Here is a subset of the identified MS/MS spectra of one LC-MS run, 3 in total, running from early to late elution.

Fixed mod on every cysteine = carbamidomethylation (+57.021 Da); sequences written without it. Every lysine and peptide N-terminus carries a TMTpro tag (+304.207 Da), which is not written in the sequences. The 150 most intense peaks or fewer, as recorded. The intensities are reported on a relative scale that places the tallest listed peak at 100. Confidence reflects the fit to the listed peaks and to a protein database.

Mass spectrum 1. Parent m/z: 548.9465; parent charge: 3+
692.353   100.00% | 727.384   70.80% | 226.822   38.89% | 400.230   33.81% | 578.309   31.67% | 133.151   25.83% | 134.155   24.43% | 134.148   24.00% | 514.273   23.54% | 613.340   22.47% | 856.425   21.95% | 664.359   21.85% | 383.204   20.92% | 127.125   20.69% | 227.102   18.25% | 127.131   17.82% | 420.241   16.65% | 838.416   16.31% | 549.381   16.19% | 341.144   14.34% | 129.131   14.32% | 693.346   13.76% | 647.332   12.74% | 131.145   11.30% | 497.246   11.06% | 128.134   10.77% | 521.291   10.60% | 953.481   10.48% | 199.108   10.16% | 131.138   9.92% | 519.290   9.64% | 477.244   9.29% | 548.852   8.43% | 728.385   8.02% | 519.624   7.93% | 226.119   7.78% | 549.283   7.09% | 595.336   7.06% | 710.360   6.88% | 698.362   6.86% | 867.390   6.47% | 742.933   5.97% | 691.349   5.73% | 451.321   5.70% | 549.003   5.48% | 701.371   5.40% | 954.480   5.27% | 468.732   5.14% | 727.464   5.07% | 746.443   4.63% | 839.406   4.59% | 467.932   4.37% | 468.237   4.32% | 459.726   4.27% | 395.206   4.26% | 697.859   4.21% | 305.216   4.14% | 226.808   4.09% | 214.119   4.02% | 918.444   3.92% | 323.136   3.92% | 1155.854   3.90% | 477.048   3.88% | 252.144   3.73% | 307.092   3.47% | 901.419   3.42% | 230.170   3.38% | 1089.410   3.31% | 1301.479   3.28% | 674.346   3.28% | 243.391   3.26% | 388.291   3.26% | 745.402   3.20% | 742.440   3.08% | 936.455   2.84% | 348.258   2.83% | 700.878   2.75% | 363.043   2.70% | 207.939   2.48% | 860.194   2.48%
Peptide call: DTGNPENVNPQR
Reliability: near certain
Mods: only the fixed ones | Bonds covered: 9 of 11 | Species: Bdellovibrio bacteriovorus
Ions assigned:
400.230  y3+
514.273  y4+
613.340  y5+
727.384  y6+
856.425  y7+
953.481  y8+
477.244  y8++
420.241  b1+
521.291  b2+
578.309  b3+
692.353  b4+
918.444  b6+
383.204  y3-NH3+
497.246  y4-NH3+
710.360  y6-NH3+
838.416  y7-H2O+
839.406  y7-NH3+
936.455  y8-NH3+
468.237  y8-H2O++
468.732  y8-NH3++
674.346  b4-H2O+
901.419  b6-NH3+
664.359  a4+
199.108  internal PE-CO
214.119  internal NV
226.119  internal PQ
227.102  internal PE
323.136  internal NPE-H2O
341.144  internal NPE
305.216  tag ion
127.125  reporter
127.131  reporter
128.134  reporter
129.131  reporter
131.138  reporter
131.145  reporter
133.151  reporter
134.148  reporter
134.155  reporter
728.385  y6+ M+1
954.480  y8+ M+1

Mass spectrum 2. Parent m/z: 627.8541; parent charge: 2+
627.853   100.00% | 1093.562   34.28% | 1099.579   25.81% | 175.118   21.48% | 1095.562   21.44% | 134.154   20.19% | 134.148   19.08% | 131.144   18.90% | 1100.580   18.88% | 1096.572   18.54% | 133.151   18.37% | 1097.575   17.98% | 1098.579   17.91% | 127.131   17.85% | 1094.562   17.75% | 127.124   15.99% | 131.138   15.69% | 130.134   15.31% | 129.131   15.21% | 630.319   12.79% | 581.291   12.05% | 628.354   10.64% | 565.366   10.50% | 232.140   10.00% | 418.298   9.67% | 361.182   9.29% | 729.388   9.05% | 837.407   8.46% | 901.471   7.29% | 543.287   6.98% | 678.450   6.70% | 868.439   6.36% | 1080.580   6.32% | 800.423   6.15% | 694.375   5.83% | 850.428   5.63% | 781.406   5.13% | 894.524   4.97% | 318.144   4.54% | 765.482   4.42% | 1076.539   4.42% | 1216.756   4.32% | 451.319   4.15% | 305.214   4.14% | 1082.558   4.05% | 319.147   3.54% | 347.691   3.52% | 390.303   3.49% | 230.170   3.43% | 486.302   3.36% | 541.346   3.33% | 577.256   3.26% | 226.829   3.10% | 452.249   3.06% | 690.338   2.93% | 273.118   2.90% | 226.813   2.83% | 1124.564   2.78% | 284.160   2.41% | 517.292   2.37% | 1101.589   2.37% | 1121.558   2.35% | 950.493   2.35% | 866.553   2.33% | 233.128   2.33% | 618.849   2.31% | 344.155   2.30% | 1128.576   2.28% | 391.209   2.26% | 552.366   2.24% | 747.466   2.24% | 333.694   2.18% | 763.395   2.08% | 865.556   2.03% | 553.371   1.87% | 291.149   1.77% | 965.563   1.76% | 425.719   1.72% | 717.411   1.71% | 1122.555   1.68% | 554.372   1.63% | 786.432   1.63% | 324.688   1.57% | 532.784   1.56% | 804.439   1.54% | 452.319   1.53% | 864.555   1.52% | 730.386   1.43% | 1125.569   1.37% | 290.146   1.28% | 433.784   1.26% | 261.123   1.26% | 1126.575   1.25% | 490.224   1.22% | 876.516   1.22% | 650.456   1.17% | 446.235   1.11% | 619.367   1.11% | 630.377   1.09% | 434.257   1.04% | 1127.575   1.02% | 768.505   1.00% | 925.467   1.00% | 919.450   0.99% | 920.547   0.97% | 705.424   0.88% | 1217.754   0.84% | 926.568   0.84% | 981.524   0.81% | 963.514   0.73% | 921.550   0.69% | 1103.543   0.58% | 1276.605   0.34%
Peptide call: LFISEADR
Reliability: near certain
Mods: only the fixed ones | Bonds covered: 7 of 7 | Species: Bdellovibrio bacteriovorus
Ions assigned:
175.118  y1+
290.146  y2+
361.182  y3+
490.224  y4+
577.256  y5+
690.338  y6+
837.407  y7+
418.298  b1+
565.366  b2+
678.450  b3+
765.482  b4+
894.524  b5+
965.563  b6+
1080.580  b7+
273.118  y2-NH3+
344.155  y3-NH3+
747.466  b4-H2O+
876.516  b5-H2O+
390.303  a1+
650.456  a3+
618.849  parent-H2O++
627.853  parent++
305.214  tag ion
127.124  reporter
127.131  reporter
129.131  reporter
130.134  reporter
131.138  reporter
131.144  reporter
133.151  reporter
134.148  reporter
134.154  reporter
628.354  parent++ M+1
Apparently also in the isolation window: M(ox)ELSSLTAVSPVDGR (3+), giving y2+ 232.140, y4+ 446.235, y5+ 543.287, b2+ 581.291, y6+ 630.319, b3+ 694.375, y7+ 729.388, b4+ 781.406, y8+ 800.423, b5+ 868.439, y9+ 901.471, b6+ 981.524, y11+ 1101.589

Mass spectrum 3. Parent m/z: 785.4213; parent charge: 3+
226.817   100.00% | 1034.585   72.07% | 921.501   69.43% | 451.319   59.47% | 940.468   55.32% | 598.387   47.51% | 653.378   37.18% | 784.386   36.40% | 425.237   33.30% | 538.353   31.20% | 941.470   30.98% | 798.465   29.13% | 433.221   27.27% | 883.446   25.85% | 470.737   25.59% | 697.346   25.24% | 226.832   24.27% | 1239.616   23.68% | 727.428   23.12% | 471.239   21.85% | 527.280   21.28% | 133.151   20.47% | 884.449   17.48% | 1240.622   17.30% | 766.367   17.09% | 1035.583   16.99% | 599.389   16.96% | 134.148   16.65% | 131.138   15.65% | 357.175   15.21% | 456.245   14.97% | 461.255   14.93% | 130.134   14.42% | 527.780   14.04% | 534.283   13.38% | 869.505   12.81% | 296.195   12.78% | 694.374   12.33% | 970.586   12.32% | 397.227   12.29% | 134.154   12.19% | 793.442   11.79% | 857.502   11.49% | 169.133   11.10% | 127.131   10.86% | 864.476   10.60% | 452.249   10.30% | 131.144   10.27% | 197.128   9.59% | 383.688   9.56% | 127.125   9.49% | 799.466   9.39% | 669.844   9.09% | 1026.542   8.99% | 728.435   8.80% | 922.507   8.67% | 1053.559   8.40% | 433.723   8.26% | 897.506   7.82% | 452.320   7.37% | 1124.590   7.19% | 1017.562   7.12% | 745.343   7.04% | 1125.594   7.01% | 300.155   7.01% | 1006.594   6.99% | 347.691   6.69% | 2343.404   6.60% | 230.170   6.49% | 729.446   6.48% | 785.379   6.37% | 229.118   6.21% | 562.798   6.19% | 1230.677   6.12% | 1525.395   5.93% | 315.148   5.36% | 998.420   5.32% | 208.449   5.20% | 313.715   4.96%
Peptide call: NDYSVGLADVFAAEFK
Reliability: near certain
Mods: only the fixed ones | Bonds covered: 12 of 15 | Species: Bdellovibrio bacteriovorus
Ions assigned:
451.319  y1+
598.387  y2+
727.428  y3+
798.465  y4+
869.505  y5+
1230.677  y8+
534.283  b2+
697.346  b3+
883.446  b5+
940.468  b6+
1053.559  b7+
1124.590  b8+
1239.616  b9+
766.367  b4-H2O+
300.155  internal LAD
357.175  internal GLAD
127.125  reporter
127.131  reporter
130.134  reporter
131.138  reporter
131.144  reporter
133.151  reporter
134.148  reporter
134.154  reporter
452.320  y1+ M+1
599.389  y2+ M+1
728.435  y3+ M+1
799.466  y4+ M+1
884.449  b5+ M+1
941.470  b6+ M+1
1125.594  b8+ M+1
1240.622  b9+ M+1
Apparently also in the isolation window: M(ox)IEVAGIPVVELMDSK (3+), giving y2+ 538.353, y3+ 653.378, b3+ 694.374, b4+ 793.442, b5+ 864.476, y5+ 897.506, b6+ 921.501, y6+ 1026.542, b7+ 1034.585

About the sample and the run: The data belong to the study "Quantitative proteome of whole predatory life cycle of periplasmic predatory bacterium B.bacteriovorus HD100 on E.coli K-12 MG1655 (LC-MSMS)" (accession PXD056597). Origin (species): Bdellovibrio bacteriovorus HD100. Experimental condition: strain: HD100 and K-12 MG1655; material: cell pellet; genotype: wild type; medium: Ca/HEPES buffer. The proteins had been digested by trypsin. Instrument used: Orbitrap Fusion Lumos.